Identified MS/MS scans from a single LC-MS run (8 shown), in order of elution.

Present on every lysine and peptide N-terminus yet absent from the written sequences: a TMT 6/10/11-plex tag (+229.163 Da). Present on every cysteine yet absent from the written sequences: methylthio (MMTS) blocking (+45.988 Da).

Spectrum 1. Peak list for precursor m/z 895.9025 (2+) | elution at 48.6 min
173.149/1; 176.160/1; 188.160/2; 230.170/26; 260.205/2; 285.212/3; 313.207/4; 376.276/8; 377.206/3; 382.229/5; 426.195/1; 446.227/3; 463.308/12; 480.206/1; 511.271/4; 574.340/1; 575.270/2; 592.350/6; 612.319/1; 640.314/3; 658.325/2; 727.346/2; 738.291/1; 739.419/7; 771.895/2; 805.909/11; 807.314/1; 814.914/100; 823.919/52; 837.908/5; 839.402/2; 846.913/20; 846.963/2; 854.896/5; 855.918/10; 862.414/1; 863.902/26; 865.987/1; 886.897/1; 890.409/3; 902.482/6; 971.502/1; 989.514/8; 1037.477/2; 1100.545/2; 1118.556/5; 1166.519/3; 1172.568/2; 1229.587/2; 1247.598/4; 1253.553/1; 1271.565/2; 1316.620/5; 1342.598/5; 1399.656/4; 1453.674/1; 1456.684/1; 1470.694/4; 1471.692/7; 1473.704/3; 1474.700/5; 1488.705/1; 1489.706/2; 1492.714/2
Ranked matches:
* M[Oxidation]S[Phospho]EESYFESK [confident, 99%]
Backbone bonds with an ion: 9 of 9 | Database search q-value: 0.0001
Ion assignments:
173.149/1 ?; 176.160/1 ?; 188.160/2 ?; 230.170/26 intact tag; 260.205/2 ?; 285.212/3 ?; 313.207/4 ?; 376.276/8 y1; 377.206/3 b1; 382.229/5 ?; 426.195/1 ?; 446.227/3 b2-98; 463.308/12 y2; 480.206/1 b2-64; 511.271/4 ?; 574.340/1 y3-18; 575.270/2 b3-98; 592.350/6 y3; 612.319/1 ?; 640.314/3 ?; 658.325/2 ?; 727.346/2 ?; 738.291/1 b4-64; 739.419/7 y4; 771.895/2 ?; 805.909/11 ?; 807.314/1 ?; 814.914/100 ?; 823.919/52 ?; 837.908/5 ?; 839.402/2 ?; 846.913/20 precursor-98^2; 846.963/2 ?; 854.896/5 ?; 855.918/10 ?; 862.414/1 ?; 863.902/26 precursor-64^2; 865.987/1 ?; 886.897/1 precursor-18^2; 890.409/3 ?; 902.482/6 y5; 971.502/1 y6-18; 989.514/8 y6; 1037.477/2 ?; 1100.545/2 y7-18; 1118.556/5 y7; 1166.519/3 ?; 1172.568/2 ?; 1229.587/2 y8-18; 1247.598/4 y8; 1253.553/1 ?; 1271.565/2 ?; 1316.620/5 y9-98; 1342.598/5 ?; 1399.656/4 ?; 1453.674/1 ?; 1456.684/1 ?; 1470.694/4 ?; 1471.692/7 ?; 1473.704/3 ?; 1474.700/5 ?; 1488.705/1 ?; 1489.706/2 ?; 1492.714/2 ?

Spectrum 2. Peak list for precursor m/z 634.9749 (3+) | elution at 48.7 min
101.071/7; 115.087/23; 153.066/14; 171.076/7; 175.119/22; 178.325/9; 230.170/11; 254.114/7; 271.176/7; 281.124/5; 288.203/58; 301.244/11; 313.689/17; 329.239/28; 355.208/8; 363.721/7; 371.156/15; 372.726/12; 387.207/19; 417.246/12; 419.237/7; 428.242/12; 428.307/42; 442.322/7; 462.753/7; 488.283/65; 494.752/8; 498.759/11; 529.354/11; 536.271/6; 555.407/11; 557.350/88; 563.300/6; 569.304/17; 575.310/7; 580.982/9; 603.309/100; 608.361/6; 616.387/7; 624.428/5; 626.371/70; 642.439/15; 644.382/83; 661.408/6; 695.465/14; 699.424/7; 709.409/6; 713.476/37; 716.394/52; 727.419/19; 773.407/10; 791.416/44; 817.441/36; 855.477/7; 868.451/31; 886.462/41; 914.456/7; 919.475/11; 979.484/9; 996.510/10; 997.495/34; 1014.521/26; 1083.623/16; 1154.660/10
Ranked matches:
* VVESM[Oxidation]QS[Phospho]TLDAEIR [confident, 98%]
Backbone bonds with an ion: 13 of 13 | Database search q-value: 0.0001
Ion assignments:
101.071/7 imm. Q; 115.087/23 ?; 153.066/14 ?; 171.076/7 ?; 175.119/22 y1; 178.325/9 ?; 230.170/11 intact tag; 254.114/7 ?; 271.176/7 y2-17; 281.124/5 ?; 288.203/58 y2; 301.244/11 a1; 313.689/17 ?; 329.239/28 b1; 355.208/8 ?; 363.721/7 ?; 371.156/15 ?; 372.726/12 ?; 387.207/19 ?; 417.246/12 y3; 419.237/7 ?; 428.242/12 ?; 428.307/42 b2; 442.322/7 ?; 462.753/7 ?; 488.283/65 y4; 494.752/8 ?; 498.759/11 ?; 529.354/11 a3; 536.271/6 ?; 555.407/11 ?; 557.350/88 b3; 563.300/6 ?; 569.304/17 ?; 575.310/7 ?; 580.982/9 ?; 603.309/100 y5; 608.361/6 ?; 616.387/7 a4; 624.428/5 ?; 626.371/70 b4-18; 642.439/15 ?; 644.382/83 b4; 661.408/6 ?; 695.465/14 ?; 699.424/7 ?; 709.409/6 ?; 713.476/37 ?; 716.394/52 y6; 727.419/19 b5-64; 773.407/10 b5-18; 791.416/44 b5; 817.441/36 y7; 855.477/7 b6-64; 868.451/31 ?; 886.462/41 y8-98; 914.456/7 ?; 919.475/11 b6; 979.484/9 ?; 996.510/10 ?; 997.495/34 ?; 1014.521/26 y9-98; 1083.623/16 ?; 1154.660/10 ?

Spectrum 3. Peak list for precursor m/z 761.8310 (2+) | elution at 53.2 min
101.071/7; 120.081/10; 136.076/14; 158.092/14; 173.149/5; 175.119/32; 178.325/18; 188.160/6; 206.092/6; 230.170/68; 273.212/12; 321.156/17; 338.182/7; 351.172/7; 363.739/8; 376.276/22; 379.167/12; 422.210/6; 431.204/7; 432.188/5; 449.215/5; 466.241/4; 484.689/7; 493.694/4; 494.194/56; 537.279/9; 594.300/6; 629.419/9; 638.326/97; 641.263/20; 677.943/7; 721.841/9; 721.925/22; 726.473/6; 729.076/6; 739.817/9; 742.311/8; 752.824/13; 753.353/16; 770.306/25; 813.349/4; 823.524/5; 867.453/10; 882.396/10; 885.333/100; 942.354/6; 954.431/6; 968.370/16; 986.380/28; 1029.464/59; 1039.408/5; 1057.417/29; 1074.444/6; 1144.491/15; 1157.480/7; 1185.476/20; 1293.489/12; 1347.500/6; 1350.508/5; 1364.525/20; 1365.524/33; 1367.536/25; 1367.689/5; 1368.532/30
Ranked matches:
* CDFEDTAQYR [confident, 99%]
Backbone bonds with an ion: 9 of 9 | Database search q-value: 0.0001
Ion assignments:
101.071/7 imm. Q; 120.081/10 imm. F; 136.076/14 imm. Y; 158.092/14 y1-17; 173.149/5 ?; 175.119/32 y1; 178.325/18 ?; 188.160/6 ?; 206.092/6 ?; 230.170/68 intact tag; 273.212/12 ?; 321.156/17 y2-17; 338.182/7 y2; 351.172/7 a1; 363.739/8 ?; 376.276/22 ?; 379.167/12 b1; 422.210/6 ?; 431.204/7 ?; 432.188/5 ?; 449.215/5 y3-17; 466.241/4 y3; 484.689/7 ?; 493.694/4 ?; 494.194/56 b2; 537.279/9 y4; 594.300/6 ?; 629.419/9 ?; 638.326/97 y5; 641.263/20 b3; 677.943/7 ?; 721.841/9 ?; 721.925/22 ?; 726.473/6 ?; 729.076/6 ?; 739.817/9 ?; 742.311/8 a4; 752.824/13 precursor-18^2; 753.353/16 y6; 770.306/25 b4; 813.349/4 ?; 823.524/5 ?; 867.453/10 ?; 882.396/10 y7; 885.333/100 b5; 942.354/6 ?; 954.431/6 ?; 968.370/16 b6-18; 986.380/28 b6; 1029.464/59 y8; 1039.408/5 b7-18; 1057.417/29 b7; 1074.444/6 ?; 1144.491/15 y9; 1157.480/7 a8; 1185.476/20 b8; 1293.489/12 ?; 1347.500/6 ?; 1350.508/5 ?; 1364.525/20 ?; 1365.524/33 ?; 1367.536/25 ?; 1367.689/5 ?; 1368.532/30 ?

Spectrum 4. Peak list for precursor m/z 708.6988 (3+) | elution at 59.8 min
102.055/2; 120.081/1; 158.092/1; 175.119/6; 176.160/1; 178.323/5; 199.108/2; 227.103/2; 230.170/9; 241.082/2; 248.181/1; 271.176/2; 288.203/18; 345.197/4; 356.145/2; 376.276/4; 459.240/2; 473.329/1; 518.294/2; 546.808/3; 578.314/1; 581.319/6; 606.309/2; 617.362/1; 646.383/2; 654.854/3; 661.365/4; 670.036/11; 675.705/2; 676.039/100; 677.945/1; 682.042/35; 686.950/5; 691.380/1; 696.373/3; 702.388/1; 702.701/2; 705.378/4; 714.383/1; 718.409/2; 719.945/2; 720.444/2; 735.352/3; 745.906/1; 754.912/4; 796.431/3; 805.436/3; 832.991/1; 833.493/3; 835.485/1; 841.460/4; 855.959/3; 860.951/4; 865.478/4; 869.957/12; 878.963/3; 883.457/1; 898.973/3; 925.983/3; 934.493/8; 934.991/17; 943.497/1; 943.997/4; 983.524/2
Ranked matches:
* DNFEKS[Phospho]FTVTELR [confident, 99%]
Backbone bonds with an ion: 11 of 12
Ion assignments:
102.055/2 imm. E; 120.081/1 imm. F; 158.092/1 y1-17; 175.119/6 y1; 176.160/1 ?; 178.323/5 ?; 199.108/2 ?; 227.103/2 ?; 230.170/9 intact tag; 241.082/2 ?; 248.181/1 ?; 271.176/2 y2-17; 288.203/18 y2; 345.197/4 b1; 356.145/2 ?; 376.276/4 ?; 459.240/2 b2; 473.329/1 ?; 518.294/2 y4; 546.808/3 b5^2; 578.314/1 a3; 581.319/6 b6-98^2; 606.309/2 b3; 617.362/1 y5; 646.383/2 y9-98^2; 654.854/3 b7-98^2; 661.365/4 ?; 670.036/11 ?; 675.705/2 ?; 676.039/100 precursor-98^3; 677.945/1 ?; 682.042/35 ?; 686.950/5 ?; 691.380/1 ?; 696.373/3 ?; 702.388/1 ?; 702.701/2 precursor-18^3; 705.378/4 b8-98^2; 714.383/1 ?; 718.409/2 y6; 719.945/2 ?; 720.444/2 ?; 735.352/3 b4; 745.906/1 ?; 754.912/4 b9-98^2; 796.431/3 ?; 805.436/3 b10-98^2; 832.991/1 ?; 833.493/3 ?; 835.485/1 ?; 841.460/4 y12-98^2; 855.959/3 ?; 860.951/4 ?; 865.478/4 y7; 869.957/12 b11-98^2; 878.963/3 ?; 883.457/1 ?; 898.973/3 ?; 925.983/3 ?; 934.493/8 y8-98; 934.991/17 ?; 943.497/1 ?; 943.997/4 ?; 983.524/2 ?

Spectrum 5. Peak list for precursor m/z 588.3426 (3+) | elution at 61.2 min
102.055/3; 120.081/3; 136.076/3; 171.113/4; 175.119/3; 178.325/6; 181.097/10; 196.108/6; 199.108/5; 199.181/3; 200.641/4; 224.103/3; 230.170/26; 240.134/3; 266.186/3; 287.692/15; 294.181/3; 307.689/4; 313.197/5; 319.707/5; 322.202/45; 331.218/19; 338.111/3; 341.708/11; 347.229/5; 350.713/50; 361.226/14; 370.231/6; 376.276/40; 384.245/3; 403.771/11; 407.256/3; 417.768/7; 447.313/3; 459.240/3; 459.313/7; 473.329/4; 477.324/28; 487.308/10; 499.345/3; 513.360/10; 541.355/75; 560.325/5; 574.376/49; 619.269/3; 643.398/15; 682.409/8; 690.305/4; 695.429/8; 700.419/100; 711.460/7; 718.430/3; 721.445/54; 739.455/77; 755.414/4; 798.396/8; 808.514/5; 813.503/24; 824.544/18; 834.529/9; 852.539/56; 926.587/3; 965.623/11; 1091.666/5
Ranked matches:
* TPLPTIIGS[Phospho]PTK [confident, 99%]
Backbone bonds with an ion: 8 of 11 | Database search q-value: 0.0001
Ion assignments:
102.055/3 ?; 120.081/3 ?; 136.076/3 ?; 171.113/4 IG internal; 175.119/3 ?; 178.325/6 ?; 181.097/10 PT-18 internal; 196.108/6 ?; 199.108/5 PT internal; 199.181/3 ?; 200.641/4 ?; 224.103/3 ?; 230.170/26 intact tag; 240.134/3 ?; 266.186/3 ?; 287.692/15 y3^2; 294.181/3 ?; 307.689/4 ?; 313.197/5 ?; 319.707/5 ?; 322.202/45 y4-98^2; 331.218/19 b1; 338.111/3 IGS[Phospho] internal; 341.708/11 ?; 347.229/5 ?; 350.713/50 y5-98^2; 361.226/14 ?; 370.231/6 ?; 376.276/40 y1; 384.245/3 ?; 403.771/11 ?; 407.256/3 y6-98^2; 417.768/7 ?; 447.313/3 ?; 459.240/3 ?; 459.313/7 y2-18; 473.329/4 ?; 477.324/28 y2; 487.308/10 ?; 499.345/3 ?; 513.360/10 a3; 541.355/75 b3; 560.325/5 ?; 574.376/49 y3; 619.269/3 ?; 643.398/15 y4-98; 682.409/8 ?; 690.305/4 ?; 695.429/8 ?; 700.419/100 y5-98; 711.460/7 a5; 718.430/3 ?; 721.445/54 b5-18; 739.455/77 b5; 755.414/4 ?; 798.396/8 y5; 808.514/5 ?; 813.503/24 y6-98; 824.544/18 a6; 834.529/9 b6-18; 852.539/56 b6; 926.587/3 y7-98; 965.623/11 b7; 1091.666/5 b9-98

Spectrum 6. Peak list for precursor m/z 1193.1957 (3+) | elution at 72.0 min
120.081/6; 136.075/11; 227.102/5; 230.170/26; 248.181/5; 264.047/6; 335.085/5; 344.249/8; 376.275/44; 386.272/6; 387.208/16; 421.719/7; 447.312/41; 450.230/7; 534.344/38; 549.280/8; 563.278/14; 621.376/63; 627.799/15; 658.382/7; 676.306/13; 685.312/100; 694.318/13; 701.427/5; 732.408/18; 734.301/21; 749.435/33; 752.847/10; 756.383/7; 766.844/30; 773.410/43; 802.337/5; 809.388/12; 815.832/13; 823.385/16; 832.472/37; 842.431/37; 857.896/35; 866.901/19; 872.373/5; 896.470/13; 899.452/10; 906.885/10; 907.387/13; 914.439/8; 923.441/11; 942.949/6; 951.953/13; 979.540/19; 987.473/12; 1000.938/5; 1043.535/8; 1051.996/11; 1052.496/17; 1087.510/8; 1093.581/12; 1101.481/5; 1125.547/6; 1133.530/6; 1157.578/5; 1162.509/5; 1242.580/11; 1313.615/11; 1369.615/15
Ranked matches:
* RGTGGDS[Phospho]GPEEDYLSLGAEACNFM[Oxidation]QSSAK [confident, 99%]
Backbone bonds with an ion: 15 of 28
Ion assignments:
120.081/6 imm. F; 136.075/11 imm. Y; 227.102/5 PE internal; 230.170/26 intact tag; 248.181/5 ?; 264.047/6 CN internal; 335.085/5 ACN internal; 344.249/8 ?; 376.275/44 y1; 386.272/6 b1; 387.208/16 b6^2; 421.719/7 b7-98^2; 447.312/41 y2; 450.230/7 b8-98^2; 534.344/38 y3; 549.280/8 ?; 563.278/14 b10-98^2; 621.376/63 y4; 627.799/15 b11-98^2; 658.382/7 b5; 676.306/13 ?; 685.312/100 b12-98^2; 694.318/13 ?; 701.427/5 ?; 732.408/18 y5-17; 734.301/21 b12^2; 749.435/33 y5; 752.847/10 ?; 756.383/7 b6-17; 766.844/30 b13-98^2; 773.410/43 b6; 802.337/5 ?; 809.388/12 ?; 815.832/13 b13^2; 823.385/16 b14-98^2; 832.472/37 y6-64; 842.431/37 b7-98; 857.896/35 ?; 866.901/19 b15-98^2; 872.373/5 b14^2; 896.470/13 y6; 899.452/10 b8-98; 906.885/10 b15-18^2; 907.387/13 b15-18^2 M+1; 914.439/8 ?; 923.441/11 b16-98^2; 942.949/6 ?; 951.953/13 b17-98^2; 979.540/19 y7-64; 987.473/12 b18-98^2; 1000.938/5 b17^2; 1043.535/8 y7; 1051.996/11 b19-98^2; 1052.496/17 b19-98^2 M+1; 1087.510/8 b20-98^2; 1093.581/12 y8-64; 1101.481/5 ?; 1125.547/6 b10-98; 1133.530/6 ?; 1157.578/5 y8; 1162.509/5 ?; 1242.580/11 y9-64; 1313.615/11 y10-64; 1369.615/15 b12-98

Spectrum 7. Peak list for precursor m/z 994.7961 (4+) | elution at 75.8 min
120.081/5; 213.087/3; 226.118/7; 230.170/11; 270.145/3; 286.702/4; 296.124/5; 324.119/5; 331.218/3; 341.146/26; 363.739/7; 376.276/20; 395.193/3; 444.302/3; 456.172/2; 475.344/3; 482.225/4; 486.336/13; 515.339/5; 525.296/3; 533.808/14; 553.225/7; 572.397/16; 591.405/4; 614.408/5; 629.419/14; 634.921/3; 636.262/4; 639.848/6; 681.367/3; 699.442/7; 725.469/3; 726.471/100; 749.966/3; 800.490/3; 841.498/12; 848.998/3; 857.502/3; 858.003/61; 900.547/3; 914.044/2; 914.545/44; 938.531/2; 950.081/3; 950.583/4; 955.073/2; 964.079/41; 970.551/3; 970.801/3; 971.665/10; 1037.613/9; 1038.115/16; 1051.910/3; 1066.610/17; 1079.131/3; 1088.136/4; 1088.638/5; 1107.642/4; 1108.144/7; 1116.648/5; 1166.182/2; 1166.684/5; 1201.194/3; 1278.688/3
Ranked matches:
* TLAVKPLSETTDLVFTGVSVT[Phospho]PDPQDPGPVK [fairly confident, 95%]
* TLAVKPLSETTDLVFTGVS[Phospho]VTPDPQDPGPVK [doubtful, 5%]
The fragments leave the site open.
Backbone bonds with an ion: 25 of 30 | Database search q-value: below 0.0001
Ion assignments (best match):
120.081/5 imm. F; 213.087/3 PD internal; 226.118/7 PQ internal; 230.170/11 intact tag; 270.145/3 ?; 286.702/4 y3^2; 296.124/5 ?; 324.119/5 ?; 331.218/3 b1; 341.146/26 DPQ internal; 363.739/7 y5^2; 376.276/20 y1; 395.193/3 ?; 444.302/3 b2; 456.172/2 DPQD internal; 475.344/3 y2; 482.225/4 ?; 486.336/13 b5^2; 515.339/5 b3; 525.296/3 y8-17^2; 533.808/14 y8^2; 553.225/7 PDPQD internal; 572.397/16 y3; 591.405/4 b7^2; 614.408/5 b4; 629.419/14 y4; 634.921/3 b8^2; 636.262/4 ?; 639.848/6 y10^2; 681.367/3 y11-98^2; 699.442/7 b9^2; 725.469/3 ?; 726.471/100 y5; 749.966/3 b10^2; 800.490/3 b11^2; 841.498/12 y6; 848.998/3 b12-18^2; 857.502/3 ?; 858.003/61 b12^2; 900.547/3 ?; 914.044/2 ?; 914.545/44 b13^2; 938.531/2 ?; 950.081/3 ?; 950.583/4 ?; 955.073/2 b14-18^2; 964.079/41 b14^2; 970.551/3 ?; 970.801/3 ?; 971.665/10 b5; 1037.613/9 b15^2; 1038.115/16 b15^2 M+1; 1051.910/3 ?; 1066.610/17 y8; 1079.131/3 b16-18^2; 1088.136/4 b16^2; 1088.638/5 b16^2 M+1; 1107.642/4 b17-18^2; 1108.144/7 b17-17^2; 1116.648/5 b17^2; 1166.182/2 b18^2; 1166.684/5 b18^2 M+1; 1201.194/3 b19-17^2; 1278.688/3 y10

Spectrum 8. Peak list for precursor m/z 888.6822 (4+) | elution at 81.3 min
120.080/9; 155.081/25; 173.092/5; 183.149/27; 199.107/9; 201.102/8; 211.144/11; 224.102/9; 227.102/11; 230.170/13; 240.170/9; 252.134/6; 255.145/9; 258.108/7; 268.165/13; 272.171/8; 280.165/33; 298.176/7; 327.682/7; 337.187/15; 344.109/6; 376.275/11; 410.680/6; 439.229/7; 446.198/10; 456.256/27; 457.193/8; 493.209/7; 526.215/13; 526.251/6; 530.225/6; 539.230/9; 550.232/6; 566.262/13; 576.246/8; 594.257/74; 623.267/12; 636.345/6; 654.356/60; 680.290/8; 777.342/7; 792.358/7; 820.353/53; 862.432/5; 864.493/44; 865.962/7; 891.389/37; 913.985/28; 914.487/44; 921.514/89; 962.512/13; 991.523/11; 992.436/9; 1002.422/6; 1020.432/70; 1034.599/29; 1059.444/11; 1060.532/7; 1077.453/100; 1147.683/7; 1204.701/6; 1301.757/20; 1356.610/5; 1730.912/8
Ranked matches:
* GCGTPEAEGPLSVGPPPCLS[Phospho]PGLLGPLPTPSPR [confident, 98%]
Backbone bonds with an ion: 15 of 32 | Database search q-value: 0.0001
Ion assignments:
120.080/9 ?; 155.081/25 GP internal; 173.092/5 ?; 183.149/27 PL-28 internal; 199.107/9 TP internal; 201.102/8 ?; 211.144/11 PL internal; 224.102/9 ?; 227.102/11 PE internal; 230.170/13 intact tag; 240.170/9 ?; 252.134/6 GPP internal; 255.145/9 y2-17; 258.108/7 AEG internal; 268.165/13 GPL internal; 272.171/8 y2; 280.165/33 PLS-18 internal; 298.176/7 PLS internal; 327.682/7 y6^2; 337.187/15 ?; 344.109/6 PPC internal; 376.275/11 ?; 410.680/6 ?; 439.229/7 y4-17; 446.198/10 ?; 456.256/27 y4; 457.193/8 PPCL internal; 493.209/7 b3; 526.215/13 ?; 526.251/6 ?; 530.225/6 ?; 539.230/9 ?; 550.232/6 ?; 566.262/13 a4; 576.246/8 b4-18; 594.257/74 b4; 623.267/12 ?; 636.345/6 y6-18; 654.356/60 y6; 680.290/8 ?; 777.342/7 ?; 792.358/7 a6; 820.353/53 b6; 862.432/5 ?; 864.493/44 y8; 865.962/7 ?; 891.389/37 b7; 913.985/28 y18-98^2; 914.487/44 y18-98^2 M+1; 921.514/89 y9; 962.512/13 y19-98^2; 991.523/11 ?; 992.436/9 a8; 1002.422/6 b8-18; 1020.432/70 b8; 1034.599/29 y10; 1059.444/11 b9-18; 1060.532/7 ?; 1077.453/100 b9; 1147.683/7 y11; 1204.701/6 y12; 1301.757/20 y13; 1356.610/5 b12-18; 1730.912/8 ?

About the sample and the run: The sample was taken from Mus musculus. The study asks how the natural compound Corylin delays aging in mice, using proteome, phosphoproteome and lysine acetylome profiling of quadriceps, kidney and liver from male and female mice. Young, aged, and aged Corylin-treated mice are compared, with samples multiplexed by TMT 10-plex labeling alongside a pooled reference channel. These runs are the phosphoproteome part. Experimental condition: strain: C57BL/6J; material: quadriceps muscle; extract: TiO2 phosphopeptide enrichment (acetyl-lysine flow-through); sex: male; mixed groups: young, aged, aged + Corylin, pooled reference. The enzyme used for digestion was trypsin. Analysis was carried out on Orbitrap Fusion Lumos.